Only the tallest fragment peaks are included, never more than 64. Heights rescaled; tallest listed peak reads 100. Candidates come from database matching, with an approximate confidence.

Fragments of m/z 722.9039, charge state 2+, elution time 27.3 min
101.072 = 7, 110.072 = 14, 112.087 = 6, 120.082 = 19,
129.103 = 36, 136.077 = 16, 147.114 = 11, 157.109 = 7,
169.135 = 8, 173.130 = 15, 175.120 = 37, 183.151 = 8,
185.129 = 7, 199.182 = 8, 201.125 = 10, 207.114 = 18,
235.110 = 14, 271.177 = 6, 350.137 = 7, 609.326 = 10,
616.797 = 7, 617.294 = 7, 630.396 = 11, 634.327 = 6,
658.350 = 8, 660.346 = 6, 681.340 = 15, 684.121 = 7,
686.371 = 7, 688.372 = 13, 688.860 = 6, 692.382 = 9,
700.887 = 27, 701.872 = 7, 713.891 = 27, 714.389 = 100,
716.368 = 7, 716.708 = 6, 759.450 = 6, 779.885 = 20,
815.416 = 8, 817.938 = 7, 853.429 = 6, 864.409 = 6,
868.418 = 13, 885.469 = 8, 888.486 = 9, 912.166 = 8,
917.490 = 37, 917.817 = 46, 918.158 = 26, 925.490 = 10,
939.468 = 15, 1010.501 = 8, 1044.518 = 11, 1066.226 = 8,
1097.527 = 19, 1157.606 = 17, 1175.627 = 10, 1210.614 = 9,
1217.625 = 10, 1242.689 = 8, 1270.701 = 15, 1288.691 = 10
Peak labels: 175.120 -> y1; 630.396 -> y6; 759.450 -> y7; 888.486 -> y8; 1175.627 -> y10; 1288.691 -> y11; 686.371 -> b5; 815.416 -> b6; 1044.518 -> b9; 1157.606 -> b10; 1270.701 -> b11; 157.109 -> y1-H2O; 271.177 -> y2-NH3; 1242.689 -> a11; 713.891 -> prec-H2O^2; 714.389 -> prec-NH3^2; 112.087 -> imm R-NH3
Candidates:
* RLTWEEGTALLR (high, 99%)
PTMs: none | Chemical formula: C64H105N19O19 | Monoisotopic mass: 1443.7834 Da | Mass error: +6.8 ppm | Share of listed intensity explained: 33% | Bond coverage: 8 of 11 | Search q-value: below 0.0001 | Protein match: Cyclic dehypoxanthine futalosine synthase (mqnC, A0A8S0VXA0) | Observed mass: 1443.793 Da

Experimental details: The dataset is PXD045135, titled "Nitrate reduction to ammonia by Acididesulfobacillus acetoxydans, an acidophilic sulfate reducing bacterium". This sample is of Acididesulfobacillus acetoxydans origin. Conditions of this sample: strain: DSM 29876; material: cells; medium: anoxic basal medium with glycerol and yeast extract; time: mid-exponential phase; treatment: nitrate as electron acceptor (20 mM nitrate). The digest was prepared with trypsin. Precursors were fragmented using HCD; instrument: Orbitrap Exploris 480.